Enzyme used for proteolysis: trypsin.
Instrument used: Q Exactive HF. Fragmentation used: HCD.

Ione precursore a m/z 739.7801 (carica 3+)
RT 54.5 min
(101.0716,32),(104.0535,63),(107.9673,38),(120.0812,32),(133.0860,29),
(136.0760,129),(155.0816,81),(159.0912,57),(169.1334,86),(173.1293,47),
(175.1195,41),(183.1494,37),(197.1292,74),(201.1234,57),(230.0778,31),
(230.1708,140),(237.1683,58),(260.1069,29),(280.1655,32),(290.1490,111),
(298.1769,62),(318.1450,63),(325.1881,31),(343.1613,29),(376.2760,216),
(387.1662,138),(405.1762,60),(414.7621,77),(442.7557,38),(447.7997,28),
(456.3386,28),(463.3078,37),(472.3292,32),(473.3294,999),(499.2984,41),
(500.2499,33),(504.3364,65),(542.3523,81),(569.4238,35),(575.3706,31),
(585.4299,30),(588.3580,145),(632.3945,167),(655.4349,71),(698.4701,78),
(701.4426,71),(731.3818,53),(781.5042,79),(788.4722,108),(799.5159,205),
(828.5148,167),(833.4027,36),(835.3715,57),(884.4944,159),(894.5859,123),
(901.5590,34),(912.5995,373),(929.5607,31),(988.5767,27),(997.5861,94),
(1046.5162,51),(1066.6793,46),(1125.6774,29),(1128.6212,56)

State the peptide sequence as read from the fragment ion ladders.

With m/z 739.7801 and charge 3+, the precursor has a neutral mass of 2216.318 Da.

y series from the C-terminal end, starting value H2O + H+ (19.018):
y1 376.2760: +357.2582 = K(+229.16)
y2 473.3294: +97.0534 = P
y3 588.3580: +115.0286 = D
y4 701.4426: +113.0846 = L/I
y5 788.4722: +87.0296 = S
y6 901.5590: +113.0868 = L/I
Interval from the last y ion to the full peptide (MH+): 1315.77 = a stretch of undetermined residues

With a proton (1.007) as the starting point, the b ladder from the N-terminus reads:
b2 456.3386: +455.3313 = perhaps L/I + L/I, after taking off the terminal +229.16
b3 569.4238: +113.0852 = L/I
b4 698.4701: +129.0463 = E
b5 799.5159: +101.0458 = T
b6 912.5995: +113.0836 = L/I
b8 1066.6793: +154.0798 = a gap that fits G + P (order open)

Joining the ladders at b 1066.6793 and y 901.5590: 250.09 = a gap that fits S + Y (order open)

These steps get as far as [455.3313]LETL[154.0798][250.09]LSLDPK[+229.1629], leaving the gaps open. Each L may be isoleucine.

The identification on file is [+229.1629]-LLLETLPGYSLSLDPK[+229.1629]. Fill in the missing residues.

455.3313 = [+229.1629]-LL (calculated 455.331)
154.0798 = PG (calculated 154.074)
250.09 = YS (calculated 250.095)
The peptide's calculated mass is 2216.307 Da.

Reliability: confident
Peak assignments:
* 136.0760 = imm. Y
* 155.0816 = internal-PG
* 173.1293 = internal-SL-CO
* 201.1234 = internal-SL
* 230.1708 = whole tag
* 237.1683 = y2++
* 318.1450 = internal-PGY
* 376.2760 = y1+
* 405.1762 = internal-PGYS
* 456.3386 = b2+
* 473.3294 = y2+
* 569.4238 = b3+
* 588.3580 = y3+
* 698.4701 = b4+
* 701.4426 = y4+
* 781.5042 = b5-H2O+
* 788.4722 = y5+
* 799.5159 = b5+
* 894.5859 = b6-H2O+
* 901.5590 = y6+
* 912.5995 = b6+
* 1066.6793 = b8+
Likely interfering peptide: [+229.1629]-QAIINDLMQLTADSSPVTPVGAQK[+229.1629] [z=4] - y2+ 504.3364, b3+ 542.3523, y3+ 575.3706, y4+ 632.3945, b4+ 655.4349, y6+ 828.5148, y7+ 929.5607, b7+ 997.5861